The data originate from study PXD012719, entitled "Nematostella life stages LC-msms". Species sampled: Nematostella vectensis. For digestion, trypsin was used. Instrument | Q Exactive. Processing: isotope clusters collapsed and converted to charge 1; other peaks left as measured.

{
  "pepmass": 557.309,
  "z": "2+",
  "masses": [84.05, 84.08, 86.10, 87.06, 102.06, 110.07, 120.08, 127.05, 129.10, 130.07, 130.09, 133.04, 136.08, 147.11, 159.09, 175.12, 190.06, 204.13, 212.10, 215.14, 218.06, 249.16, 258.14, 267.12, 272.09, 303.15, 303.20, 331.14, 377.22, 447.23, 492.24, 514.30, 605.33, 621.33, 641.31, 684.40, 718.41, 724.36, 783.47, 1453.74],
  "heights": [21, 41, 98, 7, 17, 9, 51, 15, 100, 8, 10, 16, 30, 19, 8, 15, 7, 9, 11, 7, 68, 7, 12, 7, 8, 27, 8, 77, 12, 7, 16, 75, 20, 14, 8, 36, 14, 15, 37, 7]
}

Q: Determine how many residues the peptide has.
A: Its length is 11 residues.

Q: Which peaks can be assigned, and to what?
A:
  147.11 y1 +K
  204.13 y2 +G
  303.20 y3 +V
  514.30 y5 +PN
  684.40 y7 +GI
  783.47 y8 +V
  218.06 b2 +C[Carbamidomethyl]G
  331.14 b3 +I
  129.10 y1-H2O
  130.09 y1-NH3
  133.04 a1
  190.06 a2
  303.15 a3
  212.10 int(PN)
  84.08 imm. K-NH3
  86.10 imm. L/I
  87.06 imm. N

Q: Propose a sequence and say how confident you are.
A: C[Carbamidomethyl]GIVGIPNVGK (very strong, 99%)

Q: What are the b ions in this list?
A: b2 and b3.

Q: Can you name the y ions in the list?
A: y1, y2, y3, y5, y7 and y8.

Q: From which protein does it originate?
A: Obg-like ATPase 1 (NEMVEDRAFT_v1g164749, A7S018), residues 24 to 34.

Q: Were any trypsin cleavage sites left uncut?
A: Zero missed sites.